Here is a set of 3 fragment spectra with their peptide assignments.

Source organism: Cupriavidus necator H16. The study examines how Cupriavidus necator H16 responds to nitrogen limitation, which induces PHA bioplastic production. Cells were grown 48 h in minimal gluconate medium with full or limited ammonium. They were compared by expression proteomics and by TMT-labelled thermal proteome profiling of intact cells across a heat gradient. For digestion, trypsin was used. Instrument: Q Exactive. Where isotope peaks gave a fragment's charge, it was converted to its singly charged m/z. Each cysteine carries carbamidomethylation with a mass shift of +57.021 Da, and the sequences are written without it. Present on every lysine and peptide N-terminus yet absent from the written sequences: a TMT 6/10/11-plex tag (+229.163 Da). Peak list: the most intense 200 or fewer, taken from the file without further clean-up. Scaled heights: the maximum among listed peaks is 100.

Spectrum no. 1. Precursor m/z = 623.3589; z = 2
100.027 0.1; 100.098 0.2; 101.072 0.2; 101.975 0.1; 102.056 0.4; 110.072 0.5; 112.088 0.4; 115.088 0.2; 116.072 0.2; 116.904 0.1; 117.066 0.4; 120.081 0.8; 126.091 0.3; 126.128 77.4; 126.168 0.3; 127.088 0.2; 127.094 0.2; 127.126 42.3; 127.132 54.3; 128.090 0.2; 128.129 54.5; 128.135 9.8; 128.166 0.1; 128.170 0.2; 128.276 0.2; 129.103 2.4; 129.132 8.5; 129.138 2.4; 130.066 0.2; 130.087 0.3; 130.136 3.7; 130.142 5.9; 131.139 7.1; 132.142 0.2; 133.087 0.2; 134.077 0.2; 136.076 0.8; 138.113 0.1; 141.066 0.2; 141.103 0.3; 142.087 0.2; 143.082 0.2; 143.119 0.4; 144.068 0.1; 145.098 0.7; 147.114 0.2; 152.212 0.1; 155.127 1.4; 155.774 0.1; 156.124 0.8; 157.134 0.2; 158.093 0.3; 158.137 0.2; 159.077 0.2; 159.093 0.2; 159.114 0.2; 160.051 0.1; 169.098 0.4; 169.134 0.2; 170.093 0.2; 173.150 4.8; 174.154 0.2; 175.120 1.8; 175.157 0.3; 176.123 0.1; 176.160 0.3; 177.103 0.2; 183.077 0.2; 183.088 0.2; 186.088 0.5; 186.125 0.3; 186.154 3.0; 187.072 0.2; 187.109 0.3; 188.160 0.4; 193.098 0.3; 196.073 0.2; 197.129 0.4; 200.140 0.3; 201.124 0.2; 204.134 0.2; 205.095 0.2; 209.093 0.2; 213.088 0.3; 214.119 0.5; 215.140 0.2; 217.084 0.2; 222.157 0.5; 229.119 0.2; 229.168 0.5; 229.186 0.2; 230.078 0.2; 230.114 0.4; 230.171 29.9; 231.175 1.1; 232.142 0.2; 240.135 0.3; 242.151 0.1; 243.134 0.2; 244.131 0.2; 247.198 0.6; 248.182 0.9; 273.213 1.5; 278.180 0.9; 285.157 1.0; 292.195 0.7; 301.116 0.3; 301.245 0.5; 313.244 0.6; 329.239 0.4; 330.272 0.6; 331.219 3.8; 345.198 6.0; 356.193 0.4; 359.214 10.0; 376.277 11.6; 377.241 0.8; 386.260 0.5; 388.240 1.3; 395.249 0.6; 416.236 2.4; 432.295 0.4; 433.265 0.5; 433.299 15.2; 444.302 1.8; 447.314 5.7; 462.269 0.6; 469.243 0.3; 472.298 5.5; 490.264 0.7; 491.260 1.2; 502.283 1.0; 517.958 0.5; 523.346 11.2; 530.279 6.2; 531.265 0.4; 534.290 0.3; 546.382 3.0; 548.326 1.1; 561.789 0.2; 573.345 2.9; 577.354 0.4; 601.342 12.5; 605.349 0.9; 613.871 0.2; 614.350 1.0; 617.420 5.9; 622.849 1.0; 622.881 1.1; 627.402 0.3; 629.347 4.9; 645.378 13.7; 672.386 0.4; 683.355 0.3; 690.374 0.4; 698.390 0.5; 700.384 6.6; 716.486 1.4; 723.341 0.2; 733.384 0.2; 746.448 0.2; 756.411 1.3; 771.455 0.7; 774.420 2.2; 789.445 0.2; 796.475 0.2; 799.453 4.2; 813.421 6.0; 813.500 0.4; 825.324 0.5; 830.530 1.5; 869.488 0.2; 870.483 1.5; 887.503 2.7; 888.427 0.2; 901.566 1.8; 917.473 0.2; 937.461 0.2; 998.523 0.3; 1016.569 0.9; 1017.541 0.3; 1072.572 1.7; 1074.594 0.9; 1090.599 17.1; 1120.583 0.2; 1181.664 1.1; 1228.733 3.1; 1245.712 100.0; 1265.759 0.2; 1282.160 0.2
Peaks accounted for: 376.277 (y1 +K), 433.299 (y2 +G), 548.326 (y3 +D), 645.378 (y4 +P), 774.420 (y5 +E), 887.503 (y6 +L), 359.214 (b1 +E), 472.298 (b2 +L), 601.342 (b3 +E), 698.390 (b4 +P), 813.421 (b5 +D), 756.411 (y5-H2O), 869.488 (y6-H2O), 870.483 (y6-NH3), 331.219 (a1), 444.302 (a2), 573.345 (a3), 614.350 (parent-H2O^2), 1245.712 (parent), 102.056 (imm(E)), 230.171 (cleaved tag), 126.128 (reporter), 127.126 (reporter), 127.132 (reporter), 128.129 (reporter), 128.135 (reporter), 129.132 (reporter), 129.138 (reporter), 130.136 (reporter), 130.142 (reporter), 131.139 (reporter), 132.142 (reporter iso1), 231.175 (cleaved tag iso1)
Ranked matches: {"ELEPDGK": "99%"}
PTMs: only the fixed ones | Formula: C49[13C]8H94N10[15N]2O18 | Mass error: +1.2 ppm | Measured neutral mass: 1244.703 Da | Cleavage: one end was not made by the enzyme

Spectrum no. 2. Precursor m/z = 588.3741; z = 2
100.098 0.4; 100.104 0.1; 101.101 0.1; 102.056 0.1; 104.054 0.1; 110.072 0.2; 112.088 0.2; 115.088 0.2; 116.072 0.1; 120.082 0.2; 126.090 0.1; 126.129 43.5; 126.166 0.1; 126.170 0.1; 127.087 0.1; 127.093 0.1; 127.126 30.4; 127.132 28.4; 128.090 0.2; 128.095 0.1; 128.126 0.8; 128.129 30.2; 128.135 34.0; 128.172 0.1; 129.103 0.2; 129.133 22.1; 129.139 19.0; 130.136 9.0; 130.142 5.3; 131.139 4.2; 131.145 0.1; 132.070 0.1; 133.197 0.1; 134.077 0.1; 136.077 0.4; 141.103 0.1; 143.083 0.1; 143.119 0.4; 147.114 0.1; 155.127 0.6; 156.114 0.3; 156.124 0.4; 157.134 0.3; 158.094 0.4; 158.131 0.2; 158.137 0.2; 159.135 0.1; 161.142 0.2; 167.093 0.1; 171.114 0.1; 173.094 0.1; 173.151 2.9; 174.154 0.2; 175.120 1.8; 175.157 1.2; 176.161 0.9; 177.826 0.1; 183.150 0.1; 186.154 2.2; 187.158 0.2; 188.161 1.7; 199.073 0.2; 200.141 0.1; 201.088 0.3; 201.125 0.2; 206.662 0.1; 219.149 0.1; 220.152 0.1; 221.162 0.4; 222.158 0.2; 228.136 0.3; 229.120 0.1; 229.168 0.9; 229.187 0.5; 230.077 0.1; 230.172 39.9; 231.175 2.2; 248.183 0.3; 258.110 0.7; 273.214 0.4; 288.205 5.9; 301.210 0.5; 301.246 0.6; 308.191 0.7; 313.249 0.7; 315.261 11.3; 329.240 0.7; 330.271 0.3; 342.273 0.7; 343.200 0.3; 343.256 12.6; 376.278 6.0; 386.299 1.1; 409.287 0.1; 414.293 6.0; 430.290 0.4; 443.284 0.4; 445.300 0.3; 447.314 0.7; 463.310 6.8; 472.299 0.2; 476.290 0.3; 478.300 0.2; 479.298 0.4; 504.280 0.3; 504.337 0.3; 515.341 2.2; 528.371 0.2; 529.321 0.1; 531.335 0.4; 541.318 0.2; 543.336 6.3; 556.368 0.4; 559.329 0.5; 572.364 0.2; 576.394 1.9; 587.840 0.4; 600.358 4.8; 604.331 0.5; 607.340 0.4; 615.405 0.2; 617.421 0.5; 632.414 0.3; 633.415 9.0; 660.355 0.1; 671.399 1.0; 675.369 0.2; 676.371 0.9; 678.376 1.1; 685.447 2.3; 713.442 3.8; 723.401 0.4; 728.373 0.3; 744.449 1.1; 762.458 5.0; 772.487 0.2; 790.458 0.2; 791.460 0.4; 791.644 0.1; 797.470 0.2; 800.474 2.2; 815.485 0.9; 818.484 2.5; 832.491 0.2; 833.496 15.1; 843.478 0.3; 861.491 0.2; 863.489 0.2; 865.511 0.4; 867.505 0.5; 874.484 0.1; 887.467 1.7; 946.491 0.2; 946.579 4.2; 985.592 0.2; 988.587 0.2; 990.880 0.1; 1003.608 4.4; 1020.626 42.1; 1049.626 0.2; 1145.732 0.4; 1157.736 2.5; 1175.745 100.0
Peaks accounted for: 376.278 (y1 +K), 463.310 (y2 +S), 576.394 (y3 +L), 633.415 (y4 +G), 762.458 (y5 +E), 833.496 (y6 +A), 343.256 (b1 +I), 414.293 (b2 +A), 543.336 (b3 +E), 600.358 (b4 +G), 713.442 (b5 +L), 800.474 (b6 +S), 445.300 (y2-H2O), 615.405 (y4-H2O), 744.449 (y5-H2O), 815.485 (y6-H2O), 315.261 (a1), 386.299 (a2), 515.341 (a3), 572.364 (a4), 685.447 (a5), 1175.745 (parent), 258.110 (internal AEG), 102.056 (imm(E)), 230.172 (cleaved tag), 126.129 (reporter), 127.126 (reporter), 127.132 (reporter), 128.126 (reporter), 128.129 (reporter), 128.135 (reporter), 129.133 (reporter), 129.139 (reporter), 130.136 (reporter), 130.142 (reporter), 131.139 (reporter), 131.145 (reporter), 231.175 (cleaved tag iso1)
Ranked matches: {"IAEGLSK": "99%"}
PTMs: only the fixed ones | Formula: C47[13C]8H96N10[15N]2O15 | Mass error: +0.8 ppm | Measured neutral mass: 1174.734 Da

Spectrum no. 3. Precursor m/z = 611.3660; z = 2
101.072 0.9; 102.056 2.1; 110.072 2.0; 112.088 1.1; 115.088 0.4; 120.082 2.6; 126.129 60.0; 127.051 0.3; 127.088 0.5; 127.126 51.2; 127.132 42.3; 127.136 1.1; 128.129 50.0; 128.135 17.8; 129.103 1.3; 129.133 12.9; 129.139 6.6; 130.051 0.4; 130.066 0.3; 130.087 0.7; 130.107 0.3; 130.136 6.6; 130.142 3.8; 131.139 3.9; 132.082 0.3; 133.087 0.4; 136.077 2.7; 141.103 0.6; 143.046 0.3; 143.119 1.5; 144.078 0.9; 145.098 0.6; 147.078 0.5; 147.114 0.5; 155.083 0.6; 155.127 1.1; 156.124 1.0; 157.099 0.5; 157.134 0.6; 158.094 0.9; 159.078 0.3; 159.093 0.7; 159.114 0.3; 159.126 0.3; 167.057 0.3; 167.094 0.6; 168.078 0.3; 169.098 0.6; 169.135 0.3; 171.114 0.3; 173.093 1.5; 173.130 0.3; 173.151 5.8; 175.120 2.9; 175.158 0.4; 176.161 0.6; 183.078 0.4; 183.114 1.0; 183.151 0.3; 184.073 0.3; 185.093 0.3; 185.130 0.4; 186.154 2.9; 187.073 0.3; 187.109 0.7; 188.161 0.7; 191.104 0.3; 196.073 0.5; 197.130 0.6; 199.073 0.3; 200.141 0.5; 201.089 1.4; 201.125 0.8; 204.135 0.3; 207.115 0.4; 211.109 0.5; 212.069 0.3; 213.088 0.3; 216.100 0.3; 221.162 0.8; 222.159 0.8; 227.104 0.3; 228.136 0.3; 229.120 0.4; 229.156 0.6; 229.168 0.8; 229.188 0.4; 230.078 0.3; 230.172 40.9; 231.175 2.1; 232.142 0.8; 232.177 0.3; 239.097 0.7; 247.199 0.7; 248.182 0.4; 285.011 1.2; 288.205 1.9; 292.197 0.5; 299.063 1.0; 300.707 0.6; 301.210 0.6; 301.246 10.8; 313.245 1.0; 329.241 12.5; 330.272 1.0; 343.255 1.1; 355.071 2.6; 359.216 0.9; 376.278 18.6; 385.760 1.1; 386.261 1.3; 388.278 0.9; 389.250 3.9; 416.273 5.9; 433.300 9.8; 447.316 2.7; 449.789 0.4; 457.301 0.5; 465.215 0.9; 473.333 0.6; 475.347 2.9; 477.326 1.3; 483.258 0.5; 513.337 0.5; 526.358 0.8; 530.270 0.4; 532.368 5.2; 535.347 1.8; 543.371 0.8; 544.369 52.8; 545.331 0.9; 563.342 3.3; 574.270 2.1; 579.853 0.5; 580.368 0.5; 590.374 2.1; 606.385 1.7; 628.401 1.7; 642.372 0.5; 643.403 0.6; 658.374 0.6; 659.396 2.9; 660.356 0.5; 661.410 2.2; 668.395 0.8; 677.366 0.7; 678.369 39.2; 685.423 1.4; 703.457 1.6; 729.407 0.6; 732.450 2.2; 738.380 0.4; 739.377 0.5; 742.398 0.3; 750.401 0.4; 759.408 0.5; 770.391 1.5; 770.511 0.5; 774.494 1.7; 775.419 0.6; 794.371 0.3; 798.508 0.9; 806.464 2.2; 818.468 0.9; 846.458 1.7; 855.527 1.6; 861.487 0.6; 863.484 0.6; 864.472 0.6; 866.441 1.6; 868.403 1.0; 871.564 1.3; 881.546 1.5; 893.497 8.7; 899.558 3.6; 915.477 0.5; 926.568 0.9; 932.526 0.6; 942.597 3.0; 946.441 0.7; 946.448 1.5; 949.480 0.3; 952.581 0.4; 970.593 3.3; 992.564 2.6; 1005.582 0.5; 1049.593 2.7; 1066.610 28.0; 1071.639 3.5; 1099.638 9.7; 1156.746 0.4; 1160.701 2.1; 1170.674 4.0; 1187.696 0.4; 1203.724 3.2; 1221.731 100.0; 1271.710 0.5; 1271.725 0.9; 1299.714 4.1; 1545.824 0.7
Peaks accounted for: 376.278 (y1 +K), 447.316 (y2 +A), 544.369 (y3 +P), 659.396 (y4 +D), 806.464 (y5 +F), 893.497 (y6 +S), 329.241 (b1 +V), 416.273 (b2 +S), 563.342 (b3 +F), 678.369 (b4 +D), 775.419 (b5 +P), 846.458 (b6 +A), 526.358 (y3-H2O), 642.372 (y4-NH3), 545.331 (b3-H2O), 660.356 (b4-H2O), 301.246 (a1), 388.278 (a2), 535.347 (a3), 818.468 (a6), 1221.731 (parent), 120.082 (imm(F)), 230.172 (cleaved tag), 126.129 (reporter), 127.126 (reporter), 127.132 (reporter), 127.136 (reporter), 128.129 (reporter), 128.135 (reporter), 129.133 (reporter), 129.139 (reporter), 130.136 (reporter), 130.142 (reporter), 131.139 (reporter), 231.175 (cleaved tag iso1), 232.177 (cleaved tag iso2)
Ranked matches: {"VSFDPAK": "99%"}
PTMs: only the fixed ones | Formula: C51[13C]8H94N10[15N]2O15 | Mass error: +0.3 ppm | Measured neutral mass: 1220.717 Da | Cleavage: one end was not made by the enzyme